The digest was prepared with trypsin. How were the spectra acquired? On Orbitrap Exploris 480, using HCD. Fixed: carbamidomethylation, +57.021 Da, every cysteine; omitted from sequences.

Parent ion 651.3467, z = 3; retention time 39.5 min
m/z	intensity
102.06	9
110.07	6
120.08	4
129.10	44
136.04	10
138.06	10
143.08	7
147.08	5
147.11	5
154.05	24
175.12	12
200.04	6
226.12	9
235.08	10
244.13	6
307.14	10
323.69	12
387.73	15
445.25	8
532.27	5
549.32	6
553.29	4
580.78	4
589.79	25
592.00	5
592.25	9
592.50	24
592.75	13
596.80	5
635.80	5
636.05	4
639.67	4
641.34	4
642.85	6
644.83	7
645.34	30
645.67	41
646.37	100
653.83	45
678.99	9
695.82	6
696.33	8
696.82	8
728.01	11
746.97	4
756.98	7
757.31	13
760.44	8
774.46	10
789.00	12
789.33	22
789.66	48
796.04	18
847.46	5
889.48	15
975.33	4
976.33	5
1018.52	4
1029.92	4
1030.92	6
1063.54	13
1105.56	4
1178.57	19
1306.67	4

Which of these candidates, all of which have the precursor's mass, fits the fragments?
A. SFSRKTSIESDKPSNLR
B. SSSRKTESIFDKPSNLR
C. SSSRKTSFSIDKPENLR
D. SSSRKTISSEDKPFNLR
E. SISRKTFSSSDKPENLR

D fits best. Counting the matched b and y ions gives 1 for A, 2 for B, 2 for C, 20 for D and 1 for E.

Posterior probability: 99%
Assignments:
m/z 102.06: Imm-E
m/z 120.08: Imm-F
m/z 147.08: a2+
m/z 175.12: y1+
m/z 244.13: int DK
m/z 323.69: y5++
m/z 387.73: y6++
m/z 445.25: y7++
m/z 532.27: b10++
m/z 549.32: y4+
m/z 553.29: y9++
m/z 580.78: b11-H2O++
m/z 589.79: b11++
m/z 596.80: y10++
m/z 644.83: b12-H2O++
m/z 645.34: prec-H2O+++
m/z 645.67: prec-NH3+++
m/z 646.37: y5+
m/z 653.83: b12++
m/z 760.44: b7+
m/z 774.46: y6+
m/z 847.46: b8+
m/z 889.48: y7+
m/z 1018.52: y8+
m/z 1063.54: b10+
m/z 1105.56: y9+
m/z 1178.57: b11+
m/z 1306.67: b12+